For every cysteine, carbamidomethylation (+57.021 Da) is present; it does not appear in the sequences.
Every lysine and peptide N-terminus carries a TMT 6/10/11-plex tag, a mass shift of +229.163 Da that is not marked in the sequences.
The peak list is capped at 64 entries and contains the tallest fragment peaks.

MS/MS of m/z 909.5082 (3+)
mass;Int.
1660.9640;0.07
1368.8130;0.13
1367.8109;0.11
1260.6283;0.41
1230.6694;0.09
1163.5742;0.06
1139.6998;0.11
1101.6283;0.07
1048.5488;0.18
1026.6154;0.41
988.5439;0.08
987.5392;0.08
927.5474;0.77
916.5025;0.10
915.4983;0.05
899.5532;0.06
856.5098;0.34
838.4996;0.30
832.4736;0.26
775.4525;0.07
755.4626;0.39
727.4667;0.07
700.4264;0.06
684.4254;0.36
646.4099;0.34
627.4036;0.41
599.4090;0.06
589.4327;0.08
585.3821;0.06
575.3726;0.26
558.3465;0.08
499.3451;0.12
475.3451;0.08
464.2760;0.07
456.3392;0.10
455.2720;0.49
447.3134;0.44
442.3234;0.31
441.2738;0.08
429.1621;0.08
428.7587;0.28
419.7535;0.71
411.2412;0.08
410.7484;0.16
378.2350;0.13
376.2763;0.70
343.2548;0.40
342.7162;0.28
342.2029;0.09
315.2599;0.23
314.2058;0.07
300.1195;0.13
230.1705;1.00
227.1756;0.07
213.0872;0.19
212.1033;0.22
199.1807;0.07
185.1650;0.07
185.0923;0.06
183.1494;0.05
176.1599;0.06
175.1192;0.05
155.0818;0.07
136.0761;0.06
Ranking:
1) LVGQGATAVLLDVPDSEGEAQAK - confident
Modifications: only the fixed ones | Chemical formula: C113[13C]8H202N28[15N]2O40 | Calculated monoisotopic mass: 2725.4904 Da | Precursor error: +4.5 ppm | Bonds covered: 20 of 22 | Source protein: 3-hydroxyacyl-CoA dehydrogenase type-2 (Hsd17b10, A2AFQ2) | Residues: 30-52 | Species: Mus musculus | Neutral mass: 2725.503 Da
Assignments:
185.0923  PD-CO internal
199.1807  LL-CO internal
213.0872  PD internal
227.1756  LL internal
230.1705  tag ion
300.1195  PDS internal
315.2599  a1
342.2029  LLD internal
343.2548  b1
376.2763  y1
429.1621  PDSE internal
441.2738  VLLD internal
442.3234  b2
447.3134  y2
499.3451  b3
558.3465  y3-NH3
575.3726  y3
599.4090  a4
627.4036  b4
646.4099  y4
684.4254  b5
727.4667  a6
755.4626  b6
775.4525  y5
832.4736  y6
838.4996  b7-H2O
856.5098  b7
899.5532  a8
927.5474  b8
1026.6154  b9
1048.5488  y8
1139.6998  b10
1163.5742  y9
1260.6283  y10
1367.8109  b12
1368.8130  b12 iso1
1660.9640  b15-H2O

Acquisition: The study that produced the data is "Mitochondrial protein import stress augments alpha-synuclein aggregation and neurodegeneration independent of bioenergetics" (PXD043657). Species sampled: Mus musculus. Proteolysis: trypsin. Note that the instrument was Orbitrap Fusion Lumos.